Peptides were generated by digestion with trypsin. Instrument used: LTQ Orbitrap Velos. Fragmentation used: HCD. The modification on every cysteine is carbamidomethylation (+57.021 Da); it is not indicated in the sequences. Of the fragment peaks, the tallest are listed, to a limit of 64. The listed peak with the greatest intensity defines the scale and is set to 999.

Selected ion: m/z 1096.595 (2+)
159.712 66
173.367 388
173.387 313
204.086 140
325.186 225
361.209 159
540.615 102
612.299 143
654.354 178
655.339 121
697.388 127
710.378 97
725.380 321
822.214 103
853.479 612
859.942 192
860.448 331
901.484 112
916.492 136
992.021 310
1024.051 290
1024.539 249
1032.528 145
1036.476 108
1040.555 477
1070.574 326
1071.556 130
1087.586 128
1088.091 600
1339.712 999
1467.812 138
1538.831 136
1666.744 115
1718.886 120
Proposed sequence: IPGGLSEAKPATPEIQEIVDK
Match confidence: good
Theoretical neutral mass: 2191.1736 Da
Bonds covered: 7 of 20
Ions assigned: 325.19: b4; 361.21: y3; 654.35: b7; 697.39: a8; 725.38: b8; 853.48: b9; 859.94: b17++; 860.45: b17++ M+1; 916.49: b18++; 1070.57: y9; 1087.59: precursor-H2O++; 1088.09: precursor-NH3++; 1339.71: y12; 1467.81: y13; 1538.83: y14; 1718.89: b17